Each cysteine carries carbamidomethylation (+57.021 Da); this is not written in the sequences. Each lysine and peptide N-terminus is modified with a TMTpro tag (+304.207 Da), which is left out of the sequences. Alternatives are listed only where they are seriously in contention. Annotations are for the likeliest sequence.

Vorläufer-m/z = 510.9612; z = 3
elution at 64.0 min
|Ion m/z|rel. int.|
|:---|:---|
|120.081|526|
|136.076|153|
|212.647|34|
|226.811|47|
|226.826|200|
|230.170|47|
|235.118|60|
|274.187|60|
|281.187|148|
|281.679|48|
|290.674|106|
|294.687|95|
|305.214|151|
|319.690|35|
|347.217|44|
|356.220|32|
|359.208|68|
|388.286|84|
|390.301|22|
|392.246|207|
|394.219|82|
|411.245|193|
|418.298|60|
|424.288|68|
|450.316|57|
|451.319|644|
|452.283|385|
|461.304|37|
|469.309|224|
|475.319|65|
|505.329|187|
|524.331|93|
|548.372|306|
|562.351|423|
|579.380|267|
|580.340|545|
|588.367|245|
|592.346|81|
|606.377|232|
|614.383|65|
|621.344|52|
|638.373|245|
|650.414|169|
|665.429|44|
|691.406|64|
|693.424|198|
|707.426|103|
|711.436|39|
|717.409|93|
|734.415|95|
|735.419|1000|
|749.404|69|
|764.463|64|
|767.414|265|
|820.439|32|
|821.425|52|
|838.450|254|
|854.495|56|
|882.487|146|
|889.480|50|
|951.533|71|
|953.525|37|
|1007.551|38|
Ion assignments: 274.187 y2 +VR, 411.245 y3 +H, 524.331 y4 +I, 638.373 y5 +N, 319.690 y5 2+, 767.414 y6 +E, 838.450 y7 +A, 951.533 y8 +L, 452.283 b1 +F, 580.340 b2 +Q, 693.424 b3 +L, 764.463 b4 +A, 1007.551 b6 +EN, 394.219 y3-NH3, 621.344 y5-NH3, 749.404 y6-H2O, 820.439 y7-H2O, 821.425 y7-NH3, 424.288 a1, 665.429 a3, 120.081 imm(F), 305.214 cleaved tag
Putative peptide: FQLAENIHVR [near certain]
Modifications: only the fixed ones
Explained intensity: 36%
Measured neutral mass: 1529.862 Da
Likely co-fragmented peptide: SLTEFAQK (3+), giving 451.319 y1, 505.329 b2, 579.380 y2, 606.377 b3, 650.414 y3, 735.419 b4, 882.487 b5, 953.525 b6

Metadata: The proteins underwent trypsin digestion. Spectra from Orbitrap Fusion Lumos.